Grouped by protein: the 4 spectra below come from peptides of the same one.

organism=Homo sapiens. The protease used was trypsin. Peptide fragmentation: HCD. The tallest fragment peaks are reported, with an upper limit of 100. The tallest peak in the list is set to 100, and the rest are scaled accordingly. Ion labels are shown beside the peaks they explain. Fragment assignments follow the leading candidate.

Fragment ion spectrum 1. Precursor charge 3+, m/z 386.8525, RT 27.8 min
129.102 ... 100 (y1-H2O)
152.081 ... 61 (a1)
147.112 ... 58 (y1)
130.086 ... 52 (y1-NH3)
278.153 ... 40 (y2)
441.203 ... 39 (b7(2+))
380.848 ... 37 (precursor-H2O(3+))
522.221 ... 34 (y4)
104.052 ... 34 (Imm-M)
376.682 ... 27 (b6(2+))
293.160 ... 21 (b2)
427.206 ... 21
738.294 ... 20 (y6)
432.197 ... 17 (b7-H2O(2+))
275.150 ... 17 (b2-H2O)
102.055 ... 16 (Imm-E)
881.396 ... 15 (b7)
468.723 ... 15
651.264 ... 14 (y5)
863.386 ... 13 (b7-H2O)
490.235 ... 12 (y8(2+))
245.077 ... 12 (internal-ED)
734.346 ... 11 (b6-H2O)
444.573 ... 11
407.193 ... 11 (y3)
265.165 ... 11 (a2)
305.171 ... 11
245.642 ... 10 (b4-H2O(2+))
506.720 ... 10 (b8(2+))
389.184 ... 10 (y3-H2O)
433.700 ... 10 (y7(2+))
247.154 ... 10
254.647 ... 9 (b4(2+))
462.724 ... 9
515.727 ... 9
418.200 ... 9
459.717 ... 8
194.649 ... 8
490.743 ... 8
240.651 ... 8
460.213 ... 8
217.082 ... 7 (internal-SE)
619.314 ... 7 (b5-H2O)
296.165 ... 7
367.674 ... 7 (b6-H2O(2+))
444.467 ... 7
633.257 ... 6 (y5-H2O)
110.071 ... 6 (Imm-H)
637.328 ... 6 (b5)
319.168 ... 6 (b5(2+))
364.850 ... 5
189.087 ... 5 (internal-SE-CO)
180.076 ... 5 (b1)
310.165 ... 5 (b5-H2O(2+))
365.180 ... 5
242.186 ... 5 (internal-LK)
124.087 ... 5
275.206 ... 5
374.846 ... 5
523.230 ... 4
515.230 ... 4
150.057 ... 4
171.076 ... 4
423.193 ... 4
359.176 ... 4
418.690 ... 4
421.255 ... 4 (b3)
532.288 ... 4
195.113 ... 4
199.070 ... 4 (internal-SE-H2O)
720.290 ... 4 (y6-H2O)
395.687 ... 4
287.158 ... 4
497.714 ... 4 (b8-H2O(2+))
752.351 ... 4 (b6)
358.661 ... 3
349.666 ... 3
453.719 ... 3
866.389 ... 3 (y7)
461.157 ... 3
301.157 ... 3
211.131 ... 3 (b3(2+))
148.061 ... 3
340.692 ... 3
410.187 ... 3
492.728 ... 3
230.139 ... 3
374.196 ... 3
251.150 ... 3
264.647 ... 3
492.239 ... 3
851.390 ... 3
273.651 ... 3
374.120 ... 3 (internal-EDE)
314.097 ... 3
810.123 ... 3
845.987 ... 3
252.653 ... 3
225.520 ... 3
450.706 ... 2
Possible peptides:
- [Acetyl]-HLKSEDEMK - 99%

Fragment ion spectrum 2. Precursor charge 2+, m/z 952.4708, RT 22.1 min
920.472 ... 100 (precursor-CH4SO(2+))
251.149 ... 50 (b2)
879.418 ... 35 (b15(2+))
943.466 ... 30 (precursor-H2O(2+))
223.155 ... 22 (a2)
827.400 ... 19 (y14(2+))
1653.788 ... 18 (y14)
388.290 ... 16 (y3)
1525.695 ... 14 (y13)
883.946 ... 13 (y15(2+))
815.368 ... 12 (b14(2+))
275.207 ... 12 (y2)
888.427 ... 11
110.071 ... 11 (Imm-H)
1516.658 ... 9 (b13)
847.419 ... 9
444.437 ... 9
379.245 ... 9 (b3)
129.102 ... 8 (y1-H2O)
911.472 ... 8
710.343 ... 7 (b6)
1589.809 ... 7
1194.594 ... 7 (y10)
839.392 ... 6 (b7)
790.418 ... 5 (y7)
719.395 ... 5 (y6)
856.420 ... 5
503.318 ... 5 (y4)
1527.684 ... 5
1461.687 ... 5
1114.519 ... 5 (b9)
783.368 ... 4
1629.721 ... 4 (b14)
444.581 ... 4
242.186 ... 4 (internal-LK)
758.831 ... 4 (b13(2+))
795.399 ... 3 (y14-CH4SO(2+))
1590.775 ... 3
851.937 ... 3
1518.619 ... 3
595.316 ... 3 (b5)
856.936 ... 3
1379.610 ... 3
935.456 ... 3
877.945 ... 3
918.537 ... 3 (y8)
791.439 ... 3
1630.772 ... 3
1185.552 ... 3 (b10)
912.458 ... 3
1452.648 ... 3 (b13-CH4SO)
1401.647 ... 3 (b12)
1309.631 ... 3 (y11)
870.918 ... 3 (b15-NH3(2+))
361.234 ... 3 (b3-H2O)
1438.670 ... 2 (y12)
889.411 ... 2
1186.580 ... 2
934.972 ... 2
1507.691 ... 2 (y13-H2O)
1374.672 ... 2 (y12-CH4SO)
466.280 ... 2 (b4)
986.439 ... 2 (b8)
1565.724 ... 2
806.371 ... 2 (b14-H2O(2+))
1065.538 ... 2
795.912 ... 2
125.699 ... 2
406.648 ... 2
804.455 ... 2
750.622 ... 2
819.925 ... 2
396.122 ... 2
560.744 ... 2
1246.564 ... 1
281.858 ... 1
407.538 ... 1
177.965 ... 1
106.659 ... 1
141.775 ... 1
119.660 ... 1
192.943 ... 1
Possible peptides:
- HLKSEDEM[Oxidation]KASEDLKK - 99%

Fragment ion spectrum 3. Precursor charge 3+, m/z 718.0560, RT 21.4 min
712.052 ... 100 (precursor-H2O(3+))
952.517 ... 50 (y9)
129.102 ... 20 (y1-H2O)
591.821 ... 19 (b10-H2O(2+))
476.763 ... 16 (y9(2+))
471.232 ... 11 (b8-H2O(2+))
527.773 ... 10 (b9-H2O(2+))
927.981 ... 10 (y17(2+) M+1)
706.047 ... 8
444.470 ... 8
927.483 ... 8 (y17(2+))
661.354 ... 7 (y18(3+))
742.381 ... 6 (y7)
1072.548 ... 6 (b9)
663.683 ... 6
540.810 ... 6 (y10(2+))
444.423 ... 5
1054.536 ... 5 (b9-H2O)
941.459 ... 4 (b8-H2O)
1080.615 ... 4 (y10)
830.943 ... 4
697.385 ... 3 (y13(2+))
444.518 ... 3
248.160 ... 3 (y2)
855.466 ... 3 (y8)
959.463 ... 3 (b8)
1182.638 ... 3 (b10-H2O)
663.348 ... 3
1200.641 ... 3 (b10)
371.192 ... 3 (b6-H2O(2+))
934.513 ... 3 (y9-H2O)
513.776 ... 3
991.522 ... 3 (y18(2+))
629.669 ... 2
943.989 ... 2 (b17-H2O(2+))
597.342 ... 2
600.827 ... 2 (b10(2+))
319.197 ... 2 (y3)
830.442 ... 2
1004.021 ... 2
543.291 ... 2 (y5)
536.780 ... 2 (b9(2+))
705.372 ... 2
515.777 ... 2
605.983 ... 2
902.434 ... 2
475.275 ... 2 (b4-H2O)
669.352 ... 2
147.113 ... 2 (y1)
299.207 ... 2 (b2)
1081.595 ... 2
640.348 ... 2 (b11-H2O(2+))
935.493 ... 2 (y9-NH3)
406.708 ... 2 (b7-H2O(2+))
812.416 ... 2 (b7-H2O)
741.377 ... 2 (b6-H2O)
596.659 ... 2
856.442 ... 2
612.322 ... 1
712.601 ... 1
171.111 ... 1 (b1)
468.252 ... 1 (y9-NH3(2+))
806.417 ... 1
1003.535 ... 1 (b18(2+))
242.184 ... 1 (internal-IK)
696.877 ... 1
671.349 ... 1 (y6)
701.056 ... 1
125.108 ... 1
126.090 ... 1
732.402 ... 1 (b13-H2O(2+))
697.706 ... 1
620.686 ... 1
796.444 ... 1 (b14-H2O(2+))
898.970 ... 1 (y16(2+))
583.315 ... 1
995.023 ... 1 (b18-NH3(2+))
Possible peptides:
- [Acetyl]-KKGHHEAEIKPLAQSHATK - 99%

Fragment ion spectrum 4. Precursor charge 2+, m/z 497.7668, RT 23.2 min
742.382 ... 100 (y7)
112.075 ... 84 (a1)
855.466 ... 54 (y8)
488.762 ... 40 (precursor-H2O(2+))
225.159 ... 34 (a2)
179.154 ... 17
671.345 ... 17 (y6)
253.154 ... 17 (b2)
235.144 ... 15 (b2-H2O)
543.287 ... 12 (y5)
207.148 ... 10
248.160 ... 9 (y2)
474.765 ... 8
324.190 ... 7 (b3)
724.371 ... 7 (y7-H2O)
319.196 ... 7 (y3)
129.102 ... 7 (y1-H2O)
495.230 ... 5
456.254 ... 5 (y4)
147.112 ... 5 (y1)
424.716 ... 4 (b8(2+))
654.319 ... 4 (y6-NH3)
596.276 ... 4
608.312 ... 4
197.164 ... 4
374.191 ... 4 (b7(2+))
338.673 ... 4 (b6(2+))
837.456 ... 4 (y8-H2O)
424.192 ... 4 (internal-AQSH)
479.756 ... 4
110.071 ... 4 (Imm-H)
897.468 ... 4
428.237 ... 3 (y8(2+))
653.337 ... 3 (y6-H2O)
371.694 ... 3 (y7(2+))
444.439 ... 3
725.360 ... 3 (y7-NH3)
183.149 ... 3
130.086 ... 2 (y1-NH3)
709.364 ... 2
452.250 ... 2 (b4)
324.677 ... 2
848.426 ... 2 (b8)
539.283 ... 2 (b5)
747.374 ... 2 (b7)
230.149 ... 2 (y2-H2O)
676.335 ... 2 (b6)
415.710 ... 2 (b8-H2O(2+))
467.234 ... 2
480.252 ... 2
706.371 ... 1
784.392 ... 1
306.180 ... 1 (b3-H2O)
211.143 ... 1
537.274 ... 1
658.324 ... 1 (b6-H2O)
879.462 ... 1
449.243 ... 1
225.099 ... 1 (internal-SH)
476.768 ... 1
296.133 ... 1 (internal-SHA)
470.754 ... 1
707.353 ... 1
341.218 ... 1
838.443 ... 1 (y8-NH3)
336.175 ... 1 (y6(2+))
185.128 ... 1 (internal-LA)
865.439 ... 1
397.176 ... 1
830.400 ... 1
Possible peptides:
- [Acetyl]-PLAQSHATK - 99%

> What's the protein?
Myoglobin (MB, P02144).

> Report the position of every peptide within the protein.
HLKSEDEMK (49-57), HLKSEDEMKASEDLKK (49-64), KKGHHEAEIKPLAQSHATK (79-97), PLAQSHATK (89-97).

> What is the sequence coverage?
Of 154 residues, they cover 35 (23%).